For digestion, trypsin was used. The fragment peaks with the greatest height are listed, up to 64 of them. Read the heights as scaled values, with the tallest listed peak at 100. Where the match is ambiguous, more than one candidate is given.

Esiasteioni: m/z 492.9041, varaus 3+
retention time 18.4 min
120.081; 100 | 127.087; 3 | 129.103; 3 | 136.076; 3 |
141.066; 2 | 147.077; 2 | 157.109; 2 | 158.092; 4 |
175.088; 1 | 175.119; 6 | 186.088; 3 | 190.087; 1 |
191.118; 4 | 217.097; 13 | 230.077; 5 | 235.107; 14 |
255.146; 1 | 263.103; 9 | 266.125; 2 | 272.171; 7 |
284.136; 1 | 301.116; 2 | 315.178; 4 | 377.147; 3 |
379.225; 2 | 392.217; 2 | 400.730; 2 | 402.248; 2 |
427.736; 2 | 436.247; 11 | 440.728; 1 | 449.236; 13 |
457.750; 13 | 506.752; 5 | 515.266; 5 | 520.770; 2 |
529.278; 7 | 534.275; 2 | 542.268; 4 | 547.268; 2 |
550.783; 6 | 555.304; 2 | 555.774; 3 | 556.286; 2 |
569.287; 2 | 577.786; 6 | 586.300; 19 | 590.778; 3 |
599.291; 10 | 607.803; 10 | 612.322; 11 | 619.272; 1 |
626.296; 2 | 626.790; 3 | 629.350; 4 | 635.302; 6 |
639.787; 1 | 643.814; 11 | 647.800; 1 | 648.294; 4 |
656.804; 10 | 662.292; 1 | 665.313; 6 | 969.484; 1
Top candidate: FDNADNK[Carbamyl]GGSRPR - good, 90%
Modifications: carbamylation on K7 | Formula: C59H93N23O22 | Monoisotopic mass: 1475.6866 Da | Precursor error: +2.6 ppm | Explained intensity: 66% | Backbone bonds with an ion: 9 of 12 | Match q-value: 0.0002 | Source protein: RRM domain-containing protein (PTSG_07360, F2UJ70) | Residues: 334-346 | Species: Salpingoeca rosetta
Marked peaks: 120.081 imm F | 157.109 y1-H2O | 158.092 y1-NH3 | 175.119 y1 | 186.088 NA internal | 230.077 DN internal | 235.107 a2 | 255.146 y2-NH3 | 263.103 b2 | 272.171 y2 | 301.116 DNA internal | 315.178 y6++ | 377.147 b3 | 392.217 y7-NH3++ | 400.730 y7++ | 449.236 y8-NH3++ | 457.750 y8++ | 506.752 y9-NH3++ | 515.266 y9++ | 542.268 y10-NH3++ | 550.783 y10++ | 555.304 y5-NH3 | 599.291 y11-NH3++ | 607.803 y11++ | 612.322 y6-NH3 | 629.350 y6 | 656.804 y12-NH3++ | 665.313 y12++